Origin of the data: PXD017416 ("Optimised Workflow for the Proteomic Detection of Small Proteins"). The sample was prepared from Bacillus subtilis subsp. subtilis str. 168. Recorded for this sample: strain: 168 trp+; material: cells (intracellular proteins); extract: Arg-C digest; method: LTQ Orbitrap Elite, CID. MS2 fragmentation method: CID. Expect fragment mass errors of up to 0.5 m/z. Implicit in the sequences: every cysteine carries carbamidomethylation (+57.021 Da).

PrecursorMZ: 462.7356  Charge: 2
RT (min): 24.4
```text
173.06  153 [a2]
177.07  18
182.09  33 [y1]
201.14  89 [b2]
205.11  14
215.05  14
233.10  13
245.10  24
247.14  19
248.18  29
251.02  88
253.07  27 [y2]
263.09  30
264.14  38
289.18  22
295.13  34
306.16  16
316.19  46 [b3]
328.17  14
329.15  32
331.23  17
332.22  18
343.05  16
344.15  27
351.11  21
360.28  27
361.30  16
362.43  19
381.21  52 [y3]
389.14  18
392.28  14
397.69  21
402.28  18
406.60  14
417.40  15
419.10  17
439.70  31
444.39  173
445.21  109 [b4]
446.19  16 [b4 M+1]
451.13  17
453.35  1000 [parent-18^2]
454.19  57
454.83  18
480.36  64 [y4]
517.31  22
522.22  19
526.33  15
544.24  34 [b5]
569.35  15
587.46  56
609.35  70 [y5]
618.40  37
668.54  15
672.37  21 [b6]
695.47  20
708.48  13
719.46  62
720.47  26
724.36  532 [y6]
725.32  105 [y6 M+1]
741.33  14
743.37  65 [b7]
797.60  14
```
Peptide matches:
  SLDEVKAY (confidence 99%)
Modifications: none
Formula: C41H65N9O15
Calculated mass: 923.4600 Da
Share of listed intensity explained: 65%
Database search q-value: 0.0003
Order not shown by the fragments: S1-L2